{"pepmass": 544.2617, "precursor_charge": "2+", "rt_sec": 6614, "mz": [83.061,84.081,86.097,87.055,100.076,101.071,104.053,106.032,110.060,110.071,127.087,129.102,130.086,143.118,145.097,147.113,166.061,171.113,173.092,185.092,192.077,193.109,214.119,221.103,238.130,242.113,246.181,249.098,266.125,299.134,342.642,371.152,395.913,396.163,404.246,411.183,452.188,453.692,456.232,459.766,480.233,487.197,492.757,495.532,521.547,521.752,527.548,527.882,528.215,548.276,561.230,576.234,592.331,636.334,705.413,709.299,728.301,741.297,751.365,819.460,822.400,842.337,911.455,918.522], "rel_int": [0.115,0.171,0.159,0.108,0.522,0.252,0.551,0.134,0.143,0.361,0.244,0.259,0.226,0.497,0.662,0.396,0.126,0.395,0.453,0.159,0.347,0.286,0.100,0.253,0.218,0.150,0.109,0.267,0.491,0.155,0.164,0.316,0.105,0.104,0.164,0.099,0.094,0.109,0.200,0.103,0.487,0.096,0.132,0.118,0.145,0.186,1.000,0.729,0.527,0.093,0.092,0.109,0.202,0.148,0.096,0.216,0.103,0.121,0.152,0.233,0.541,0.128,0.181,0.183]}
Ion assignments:
| m/z | ion |
|---|---|
| 84.081 | K-NH3 immonium |
| 87.055 | N immonium |
| 101.071 | a1+ |
| 110.071 | H immonium |
| 129.102 | y1-H2O+ |
| 130.086 | y1-NH3+ |
| 147.113 | y1+ |
| 238.130 | a2+ |
| 246.181 | y2+ |
| 266.125 | b2+ |
| 452.188 | b4+ |
| 480.233 | y8++ |
| 636.334 | y5+ |
| 728.301 | b6+ |
| 751.365 | y6+ |
| 822.400 | y7+ |
| 842.337 | b7+ |
Match: [Carbamidomethyl]-AHADFENVK
Estimated confidence: tentative
Not ruled out: AH[Carbamidomethyl]ADFENVK (speculative)
These differ only in where the modification sits.
Observed mass: 1086.509 Da

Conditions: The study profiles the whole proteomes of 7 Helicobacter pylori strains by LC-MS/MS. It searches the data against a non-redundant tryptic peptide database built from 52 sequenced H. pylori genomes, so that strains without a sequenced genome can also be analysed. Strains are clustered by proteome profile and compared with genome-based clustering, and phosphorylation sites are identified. The digest was prepared with trypsin.